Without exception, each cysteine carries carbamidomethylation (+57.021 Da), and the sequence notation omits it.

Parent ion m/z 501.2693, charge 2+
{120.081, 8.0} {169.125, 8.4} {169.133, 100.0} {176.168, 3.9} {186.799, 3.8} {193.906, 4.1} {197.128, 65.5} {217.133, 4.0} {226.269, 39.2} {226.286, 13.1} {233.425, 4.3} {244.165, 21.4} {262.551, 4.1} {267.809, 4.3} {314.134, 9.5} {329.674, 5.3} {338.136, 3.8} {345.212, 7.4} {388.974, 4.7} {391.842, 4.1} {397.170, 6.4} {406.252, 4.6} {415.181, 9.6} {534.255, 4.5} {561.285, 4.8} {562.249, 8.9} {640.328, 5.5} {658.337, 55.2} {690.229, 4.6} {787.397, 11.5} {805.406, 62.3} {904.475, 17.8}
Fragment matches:
* 244.165 = y2+
* 345.212 = y3+
* 561.285 = y5+
* 658.337 = y6+
* 329.674 = y6++
* 805.406 = y7+
* 904.475 = y8+
* 197.128 = b2+
* 640.328 = y6-H2O+
* 787.397 = y7-H2O+
* 169.133 = a2+
* 314.134 = int(PTD)
* 415.181 = int(PTDT)
* 120.081 = imm. F
Proposed peptides:
#1 PVFPTDTPK 0.99
Mods: none
Error: +1.1 ppm
Intensity explained: 75%
Bond coverage: 6 of 8
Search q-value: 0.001
From protein: phosphoribosylglycinamide formyltransferase 1 (CHLRE_12g550700v5, A0A2K3D664)
Location: 251-259
Organism: Chlamydomonas reinhardtii
Neutral mass: 1000.524 Da

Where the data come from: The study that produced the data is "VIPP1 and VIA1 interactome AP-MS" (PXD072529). Species listed for the study: Synechocystis sp. PCC 6803 and Chlamydomonas reinhardtii. Proteins were proteolysed with trypsin. The experiment used HCD for fragmentation.